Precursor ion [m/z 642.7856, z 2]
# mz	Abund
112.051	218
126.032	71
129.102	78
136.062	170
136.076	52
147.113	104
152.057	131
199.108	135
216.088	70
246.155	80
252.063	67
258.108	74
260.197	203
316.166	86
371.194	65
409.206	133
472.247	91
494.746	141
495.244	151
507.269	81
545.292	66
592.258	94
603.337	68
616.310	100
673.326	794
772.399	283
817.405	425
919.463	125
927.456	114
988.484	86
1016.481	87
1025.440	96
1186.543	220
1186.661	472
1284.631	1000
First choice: TPS(ph)FVGGSPEAR
How sure: confident
PTMs: phosphorylation on S3
Formula: C52H82N15O21P
Precursor mass error: +1.5 ppm
Matched intensity: 33%
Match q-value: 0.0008
Labelled peaks:
199.11: b2
246.16: y2
472.25: y4
494.75: y10-H3PO4(2+)
495.24: y10-H3PO4(2+) isotope
592.26: y11(2+)
616.31: y6
673.33: y7
772.40: y8
919.46: y9
988.48: y10-H3PO4

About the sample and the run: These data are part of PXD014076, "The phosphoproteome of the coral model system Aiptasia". Sample species: Exaiptasia diaphana. The sample: material: whole anemones; extract: TiO2 phosphopeptide enrichment after high pH fractionation. The digesting enzyme was trypsin. These are deconvoluted peaks, so an ion of higher charge, the precursor included, can appear at its 1+ m/z.